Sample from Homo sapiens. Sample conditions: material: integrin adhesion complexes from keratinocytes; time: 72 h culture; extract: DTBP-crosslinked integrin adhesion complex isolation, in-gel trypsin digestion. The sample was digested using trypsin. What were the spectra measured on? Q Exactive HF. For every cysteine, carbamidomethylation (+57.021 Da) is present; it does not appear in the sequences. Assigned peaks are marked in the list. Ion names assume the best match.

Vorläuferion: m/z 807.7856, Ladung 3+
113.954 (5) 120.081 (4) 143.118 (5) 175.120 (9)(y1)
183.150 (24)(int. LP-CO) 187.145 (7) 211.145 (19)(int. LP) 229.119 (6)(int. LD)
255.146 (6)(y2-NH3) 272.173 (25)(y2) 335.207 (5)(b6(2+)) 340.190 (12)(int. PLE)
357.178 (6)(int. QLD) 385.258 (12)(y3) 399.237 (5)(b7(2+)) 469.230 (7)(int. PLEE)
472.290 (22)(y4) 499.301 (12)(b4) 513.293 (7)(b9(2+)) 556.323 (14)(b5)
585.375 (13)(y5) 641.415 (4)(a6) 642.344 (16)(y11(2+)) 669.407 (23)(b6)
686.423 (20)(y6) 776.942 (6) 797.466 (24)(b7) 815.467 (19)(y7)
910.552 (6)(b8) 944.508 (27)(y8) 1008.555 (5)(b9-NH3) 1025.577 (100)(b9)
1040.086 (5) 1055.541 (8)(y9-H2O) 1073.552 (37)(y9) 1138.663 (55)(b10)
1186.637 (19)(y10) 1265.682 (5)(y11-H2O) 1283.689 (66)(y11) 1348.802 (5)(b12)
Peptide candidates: {"RTLQGLQLDLPLEEETLSLPR": "99%"}
Modified residues: none
Formula: C106H181N29O35
Share of listed intensity explained: 95%
Backbone bonds with an ion: 17 of 20
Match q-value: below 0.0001
Protein: Laminin subunit beta-3 (LAMB3, Q13751)
Precursor neutral mass: 2420.335 Da
Residues the ladder does not order: R1-Q4